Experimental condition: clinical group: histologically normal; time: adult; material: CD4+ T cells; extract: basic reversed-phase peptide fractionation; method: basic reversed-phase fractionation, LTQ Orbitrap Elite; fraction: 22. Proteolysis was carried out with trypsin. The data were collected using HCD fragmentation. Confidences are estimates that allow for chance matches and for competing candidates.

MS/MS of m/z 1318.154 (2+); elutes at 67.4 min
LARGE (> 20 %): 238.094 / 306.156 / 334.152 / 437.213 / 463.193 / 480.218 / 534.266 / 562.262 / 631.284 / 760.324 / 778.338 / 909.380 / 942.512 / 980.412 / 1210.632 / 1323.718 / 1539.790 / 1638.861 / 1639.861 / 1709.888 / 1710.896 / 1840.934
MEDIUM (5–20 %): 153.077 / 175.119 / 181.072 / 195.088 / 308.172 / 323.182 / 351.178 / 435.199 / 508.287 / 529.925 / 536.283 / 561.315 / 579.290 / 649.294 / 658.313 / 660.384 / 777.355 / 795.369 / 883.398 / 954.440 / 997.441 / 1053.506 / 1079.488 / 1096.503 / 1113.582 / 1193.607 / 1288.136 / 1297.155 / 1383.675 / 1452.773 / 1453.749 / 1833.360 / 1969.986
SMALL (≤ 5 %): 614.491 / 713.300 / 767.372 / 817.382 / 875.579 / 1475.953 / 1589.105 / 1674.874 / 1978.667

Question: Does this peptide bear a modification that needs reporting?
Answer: Yes, it has carbamylation on the N-terminus.

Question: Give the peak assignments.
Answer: y1 at 175.119; y4 at 561.315; y5 at 660.384; y8 at 942.512; y10 at 1113.582; y11 at 1210.632; y12 at 1323.718; y13 at 1452.773; y14 at 1539.790; y15 at 1638.861; y16 at 1709.888; y17 at 1840.934; y18 at 1969.986; b1 at 181.072; b2 at 238.094; b3 at 351.178; b4 at 480.218; b5 at 579.290; b7 at 795.369; b9 at 997.441; b10 at 1096.503; y11-17 at 1193.607; b7-18 at 777.355; a1 at 153.077; a3 at 323.182; a7 at 767.372; y15 iso1 at 1639.861; y16 iso1 at 1710.896

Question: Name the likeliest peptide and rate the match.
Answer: {"(+43.01)-HGLEVSEMAVSELPGNPNAVWTVR": 0.99}